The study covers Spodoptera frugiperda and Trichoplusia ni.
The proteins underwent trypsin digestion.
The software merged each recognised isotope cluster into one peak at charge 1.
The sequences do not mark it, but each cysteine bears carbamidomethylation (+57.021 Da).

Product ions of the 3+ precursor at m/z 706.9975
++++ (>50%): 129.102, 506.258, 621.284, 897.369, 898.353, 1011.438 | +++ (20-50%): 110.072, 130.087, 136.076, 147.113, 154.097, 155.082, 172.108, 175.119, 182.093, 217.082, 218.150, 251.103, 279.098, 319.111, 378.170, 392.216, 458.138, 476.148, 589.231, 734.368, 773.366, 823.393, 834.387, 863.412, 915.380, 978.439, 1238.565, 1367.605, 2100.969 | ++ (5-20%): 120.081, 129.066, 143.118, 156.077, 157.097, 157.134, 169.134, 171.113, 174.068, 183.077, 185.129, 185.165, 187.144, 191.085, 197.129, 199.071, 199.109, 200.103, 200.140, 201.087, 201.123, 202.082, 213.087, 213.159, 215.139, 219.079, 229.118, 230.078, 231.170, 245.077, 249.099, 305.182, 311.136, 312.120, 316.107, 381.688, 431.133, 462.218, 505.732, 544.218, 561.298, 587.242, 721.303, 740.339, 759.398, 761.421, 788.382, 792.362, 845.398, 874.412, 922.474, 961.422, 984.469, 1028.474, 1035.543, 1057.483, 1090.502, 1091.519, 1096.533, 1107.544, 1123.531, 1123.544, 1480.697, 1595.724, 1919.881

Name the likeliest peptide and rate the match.
QAEAERDDLLDELN[+0.9840]NSSAK
Chance of being right: 95%

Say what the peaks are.
  129.102 y1-H2O
  130.087 y1-NH3
  147.113 y1
  172.108 a2
  182.093 b2-H2O
  183.077 b2-NH3
  200.103 b2
  200.140 y2-H2O
  201.087 internal AE
  201.123 y2-NH3
  202.082 internal NS
  217.082 internal DE-CO
  218.150 y2
  229.118 internal DL
  230.078 internal N[+0.9840]N
  245.077 internal DE
  305.182 y3
  312.120 b3-NH3
  392.216 y4
  505.732 b9-H2O^2
  506.258 y5
  621.284 y6
  734.368 y7
  845.398 y8-H2O
  863.412 y8
  897.369 b8-H2O
  898.353 b8-NH3
  915.380 b8
  978.439 y9
  1011.438 b9-NH3
  1028.474 b9
  1091.519 y10
  1123.544 b10-H2O
  1238.565 b11-H2O
  1367.605 b12-H2O
  1480.697 b13-H2O
  1595.724 b14-H2O
  1919.881 y17

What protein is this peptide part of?
LOW QUALITY PROTEIN: myosin heavy chain, non-muscle (LOC118264677, A0A9R0E7Q1, Spodoptera frugiperda), residues 1705 to 1723; the same sequence is also encoded elsewhere (other genes: 1).

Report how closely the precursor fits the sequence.
-0.3 ppm, based on a calculated m/z of 706.9977.

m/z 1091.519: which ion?
The peak at m/z 1091.519 belongs to y10, i.e. the last 10 residues (LDELNNSSAK), charge 1+.

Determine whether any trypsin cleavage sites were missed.
1 (after R6).